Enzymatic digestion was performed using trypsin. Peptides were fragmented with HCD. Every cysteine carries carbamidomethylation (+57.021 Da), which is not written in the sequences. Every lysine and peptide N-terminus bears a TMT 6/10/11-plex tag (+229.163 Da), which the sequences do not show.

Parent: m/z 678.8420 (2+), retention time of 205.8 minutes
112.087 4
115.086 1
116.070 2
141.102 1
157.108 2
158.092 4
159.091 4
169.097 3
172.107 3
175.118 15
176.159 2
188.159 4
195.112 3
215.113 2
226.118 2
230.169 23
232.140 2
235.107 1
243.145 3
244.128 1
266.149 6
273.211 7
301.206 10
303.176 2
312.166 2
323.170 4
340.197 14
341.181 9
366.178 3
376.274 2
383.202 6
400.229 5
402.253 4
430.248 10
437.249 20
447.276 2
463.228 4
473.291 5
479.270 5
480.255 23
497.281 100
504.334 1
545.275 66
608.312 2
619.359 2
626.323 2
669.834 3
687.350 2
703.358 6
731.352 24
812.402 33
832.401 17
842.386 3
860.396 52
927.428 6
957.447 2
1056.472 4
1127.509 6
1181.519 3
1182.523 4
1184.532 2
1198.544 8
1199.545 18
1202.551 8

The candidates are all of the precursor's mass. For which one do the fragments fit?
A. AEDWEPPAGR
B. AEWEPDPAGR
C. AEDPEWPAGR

Select A (AEDWEPPAGR).

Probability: 99%
Fragment ions: 497.28 y5, 545.28 b3, 860.40 b5, 812.40 y7, 731.35 b4, 230.17 intact tag, 480.26 y5-NH3, 832.40 a5, 175.12 y1, 430.25 b2, 301.21 b1, 273.21 a1, 383.20 y4-NH3, 703.36 a4, 927.43 y8, 266.15 internal PPA, 400.23 y4, 158.09 y1-NH3, 402.25 a2, 112.09 imm. R-NH3, 1056.47 y9, 159.09 imm. W, 323.17 internal PPAG, 842.39 b5-H2O, 669.83 parent-H2O++, 169.10 internal PA, 195.11 internal PP, 215.11 y2-NH3, 232.14 y2, 957.45 b6, 626.32 y6, 157.11 y1-H2O, 226.12 internal PAG, 608.31 y6-H2O, 303.18 y3, 141.10 internal PA-CO